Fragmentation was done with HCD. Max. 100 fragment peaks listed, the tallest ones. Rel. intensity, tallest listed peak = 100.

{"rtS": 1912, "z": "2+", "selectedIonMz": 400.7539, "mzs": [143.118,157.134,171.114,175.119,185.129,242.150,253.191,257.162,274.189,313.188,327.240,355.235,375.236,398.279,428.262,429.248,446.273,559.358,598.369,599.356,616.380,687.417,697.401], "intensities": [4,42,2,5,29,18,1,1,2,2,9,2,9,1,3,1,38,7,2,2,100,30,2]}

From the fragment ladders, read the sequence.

The precursor is at m/z 400.7539, its charge is 2+, and its neutral mass is 799.493 Da.

y series, C-terminal residue first, counted from water plus a proton (19.018):
y1 175.119: +156.101 = R
y2 274.189: +99.070 = V
y3 375.236: +101.047 = T
y4 446.273: +71.037 = A
y5 559.358: +113.085 = L/I
y6 616.380: +57.022 = G
y7 687.417: +71.037 = A
Beyond the last y ion, up to the whole peptide (MH+): 113.08 = L/I

b series, reading in from the N-terminus, initial value a proton (1.007):
b2 185.129: +184.122 = maybe A + L/I; order not shown
b3 242.150: +57.021 = G
b4 355.235: +113.085 = L/I

The match is the peptide LAGLATVR. Its calculated mass is 799.492 Da. Telling L from I takes more than these masses.

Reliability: 99%
Assignments: internal-GL-CO 143.12, a2 157.13, internal-GL 171.11, y1 175.12, b2 185.13, b3 242.15, y2-NH3 257.16, y2 274.19, internal-AGLA 313.19, a4 327.24, b4 355.24, y3 375.24, y4-H2O 428.26, y4-NH3 429.25, y4 446.27, y5 559.36, y6-H2O 598.37, y6-NH3 599.36, y6 616.38, y7 687.42